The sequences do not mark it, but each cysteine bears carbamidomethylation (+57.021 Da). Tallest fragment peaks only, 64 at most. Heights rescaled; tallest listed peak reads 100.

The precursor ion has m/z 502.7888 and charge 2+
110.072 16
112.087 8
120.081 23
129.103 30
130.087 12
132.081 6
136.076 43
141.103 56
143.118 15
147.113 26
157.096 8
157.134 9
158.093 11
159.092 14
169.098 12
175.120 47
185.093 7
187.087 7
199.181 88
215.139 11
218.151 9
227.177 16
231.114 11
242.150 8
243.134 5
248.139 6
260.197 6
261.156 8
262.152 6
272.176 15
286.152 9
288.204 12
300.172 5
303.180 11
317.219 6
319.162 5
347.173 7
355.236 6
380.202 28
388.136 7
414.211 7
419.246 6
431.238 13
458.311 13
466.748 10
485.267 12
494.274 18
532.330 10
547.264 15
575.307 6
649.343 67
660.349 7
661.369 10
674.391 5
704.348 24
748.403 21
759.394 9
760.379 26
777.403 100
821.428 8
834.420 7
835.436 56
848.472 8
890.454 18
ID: LIQFAQQR selected as M+1 0.80
Measured neutral mass: 1003.563 Da (M+1 peak)
Matched peaks:
- 112.087: R-17 immonium
- 120.081: F immonium
- 158.093: y1-17
- 175.120: y1
- 199.181: a2
- 227.177: b2
- 286.152: y2-17
- 303.180: y2
- 347.173: internal QFA
- 355.236: b3
- 414.211: y3-17
- 431.238: y3
- 649.343: y5
- 760.379: y6-17
- 777.403: y6

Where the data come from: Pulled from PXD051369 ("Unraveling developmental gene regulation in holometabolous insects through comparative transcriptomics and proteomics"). The sample derives from Bombyx mori. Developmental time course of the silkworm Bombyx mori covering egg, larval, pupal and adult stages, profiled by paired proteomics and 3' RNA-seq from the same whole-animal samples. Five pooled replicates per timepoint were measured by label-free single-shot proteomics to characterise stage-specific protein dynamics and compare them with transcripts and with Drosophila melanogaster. Sample details: material: whole animal; time: pupa, day 3 post-pupation; stage: pupa. Digestion protease: trypsin. Instrument and fragmentation method: Orbitrap Exploris 480, HCD.